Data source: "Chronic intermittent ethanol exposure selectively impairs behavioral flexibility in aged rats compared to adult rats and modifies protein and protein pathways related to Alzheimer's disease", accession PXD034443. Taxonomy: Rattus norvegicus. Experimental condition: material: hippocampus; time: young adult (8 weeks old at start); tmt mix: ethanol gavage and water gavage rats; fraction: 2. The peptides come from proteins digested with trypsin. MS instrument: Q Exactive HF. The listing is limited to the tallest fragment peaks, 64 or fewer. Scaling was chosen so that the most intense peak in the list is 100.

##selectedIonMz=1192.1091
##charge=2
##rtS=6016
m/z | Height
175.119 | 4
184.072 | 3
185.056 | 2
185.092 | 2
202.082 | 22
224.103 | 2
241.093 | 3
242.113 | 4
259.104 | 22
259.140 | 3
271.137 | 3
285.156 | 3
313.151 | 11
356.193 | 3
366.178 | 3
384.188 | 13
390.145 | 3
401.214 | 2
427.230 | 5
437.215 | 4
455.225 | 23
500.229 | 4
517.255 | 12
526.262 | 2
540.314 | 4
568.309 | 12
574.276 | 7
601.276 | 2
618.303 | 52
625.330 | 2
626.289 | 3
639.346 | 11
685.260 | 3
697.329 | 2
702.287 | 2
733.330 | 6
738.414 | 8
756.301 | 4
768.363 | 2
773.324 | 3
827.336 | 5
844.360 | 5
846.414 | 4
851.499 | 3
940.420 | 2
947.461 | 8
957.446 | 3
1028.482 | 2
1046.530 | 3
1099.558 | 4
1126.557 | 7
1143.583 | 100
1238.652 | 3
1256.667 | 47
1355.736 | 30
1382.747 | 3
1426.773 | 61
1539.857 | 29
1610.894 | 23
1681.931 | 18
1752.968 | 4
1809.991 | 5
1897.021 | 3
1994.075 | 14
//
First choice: NSGMPSGAAAIAVLPVTLDTPMNR
Posterior probability: 99%
Explained intensity: 87%
Bond coverage: 20 of 23
Taxon: Rattus norvegicus
Observed mass: 2382.204 Da
Order not shown by the fragments: N1-S2, P21-N23
Fragment matches: y10 1143.583; y13 1426.773; y5 618.303; y11 1256.667; y12 1355.736; y14 1539.857; y15 1610.894; internal-PSGAAA 455.225; b2 202.082; b3 259.104; y16 1681.931; y20 1994.075; internal-PSGAA 384.188; y4 517.255; internal-PSGA 313.151; y8 947.461; y10-17 1126.557; y6 733.330; y18 1809.991; b10 844.360; b10-17 827.336; y1 175.119; y4-17 500.229; internal-PSG 242.113; y7 846.414; y17 1752.968; b9-17 756.301; b8-17 685.260; b9 773.324; y19 1897.021; b2-18 184.072; b11 957.446; b4 390.145; b3-18 241.093; y11-18 1238.652; y9 1046.530; b12 1028.482; internal-PS 185.092; b8 702.287; y5-17 601.276; b11-17 940.420; internal-PSG-18 224.103; b2-17 185.056